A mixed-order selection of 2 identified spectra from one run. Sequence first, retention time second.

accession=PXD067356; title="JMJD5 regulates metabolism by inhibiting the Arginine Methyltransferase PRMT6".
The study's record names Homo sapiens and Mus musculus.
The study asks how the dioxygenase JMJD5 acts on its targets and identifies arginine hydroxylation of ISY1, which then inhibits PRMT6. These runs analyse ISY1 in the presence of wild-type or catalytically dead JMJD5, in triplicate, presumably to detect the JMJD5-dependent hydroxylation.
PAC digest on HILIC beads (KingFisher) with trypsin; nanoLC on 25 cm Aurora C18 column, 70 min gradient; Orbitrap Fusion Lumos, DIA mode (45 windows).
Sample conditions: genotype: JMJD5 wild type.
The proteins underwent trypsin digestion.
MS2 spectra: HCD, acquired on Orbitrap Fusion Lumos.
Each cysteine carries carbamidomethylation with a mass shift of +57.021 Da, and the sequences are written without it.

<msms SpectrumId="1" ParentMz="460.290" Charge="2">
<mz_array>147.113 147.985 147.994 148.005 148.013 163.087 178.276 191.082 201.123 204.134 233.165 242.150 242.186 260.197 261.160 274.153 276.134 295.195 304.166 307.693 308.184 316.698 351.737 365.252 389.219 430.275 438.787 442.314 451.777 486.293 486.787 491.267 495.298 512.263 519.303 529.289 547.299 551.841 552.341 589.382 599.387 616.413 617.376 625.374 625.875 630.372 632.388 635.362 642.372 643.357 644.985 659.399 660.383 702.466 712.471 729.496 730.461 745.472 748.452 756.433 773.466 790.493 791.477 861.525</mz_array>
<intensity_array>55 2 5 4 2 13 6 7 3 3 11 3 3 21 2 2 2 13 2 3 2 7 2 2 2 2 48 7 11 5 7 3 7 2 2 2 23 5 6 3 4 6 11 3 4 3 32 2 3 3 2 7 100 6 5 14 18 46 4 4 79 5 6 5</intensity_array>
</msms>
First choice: (carb)-FLRSIIK
Conf.: 0.85
Interpreted peaks: y1 (147.113) | a1 (163.087) | b1 (191.082) | int(SI) (201.123) | y2-H2O (242.186) | y2 (260.197) | b4++ (274.153) | b2 (304.166) | y6++ (365.252) | precursor-NH3++ (451.777) | a4 (519.303) | b4-H2O (529.289) | b4 (547.299) | y5-NH3 (599.387) | y5 (616.413) | a5 (632.388) | b5-H2O (642.372) | b5-NH3 (643.357) | b5 (660.383) | y6-NH3 (712.471) | y6 (729.496) | a6 (745.472) | b6-NH3 (756.433) | b6 (773.466)
RT: 45.7 min

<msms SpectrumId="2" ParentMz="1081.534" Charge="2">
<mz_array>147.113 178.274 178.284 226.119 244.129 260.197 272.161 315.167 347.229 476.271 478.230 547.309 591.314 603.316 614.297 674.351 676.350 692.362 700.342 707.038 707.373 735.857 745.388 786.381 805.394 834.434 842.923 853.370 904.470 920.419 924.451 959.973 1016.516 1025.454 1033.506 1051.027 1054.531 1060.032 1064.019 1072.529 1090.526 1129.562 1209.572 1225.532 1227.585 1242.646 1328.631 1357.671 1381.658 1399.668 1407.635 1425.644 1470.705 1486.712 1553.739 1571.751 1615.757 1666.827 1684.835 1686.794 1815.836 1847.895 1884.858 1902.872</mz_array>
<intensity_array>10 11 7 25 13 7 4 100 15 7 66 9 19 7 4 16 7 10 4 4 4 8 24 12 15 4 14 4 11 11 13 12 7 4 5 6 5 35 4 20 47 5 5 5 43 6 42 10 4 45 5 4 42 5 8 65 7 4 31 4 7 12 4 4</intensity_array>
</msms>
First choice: (carb)-SLAYLTAATHGLDEEAESLK
Conf.: 0.85
Interpreted peaks: y1 (147.113) | b2-H2O (226.119) | b2 (244.129) | y2 (260.197) | b3 (315.167) | y3 (347.229) | y4 (476.271) | b4 (478.230) | y5 (547.309) | b5 (591.314) | y11++ (614.297) | b6-H2O (674.351) | y6 (676.350) | b6 (692.362) | y13++ (700.342) | y14++ (735.857) | b7-H2O (745.388) | y15++ (786.381) | y7 (805.394) | b8 (834.434) | y16++ (842.923) | y8 (920.419) | y17++ (924.451) | y18++ (959.973) | y19++ (1016.516) | y9 (1033.506) | b10-H2O (1054.531) | y10 (1090.526) | b11 (1129.562) | y11-H2O (1209.572) | y11 (1227.585) | b12 (1242.646) | y12 (1328.631) | b13 (1357.671) | y13-H2O (1381.658) | y13 (1399.668) | y14 (1470.705) | b14 (1486.712) | y15-H2O (1553.739) | y15 (1571.751) | b15 (1615.757) | y16-H2O (1666.827) | y16 (1684.835) | b16 (1686.794) | b17 (1815.836) | y17 (1847.895) | b18-H2O (1884.858) | b18 (1902.872)
RT: 51.6 min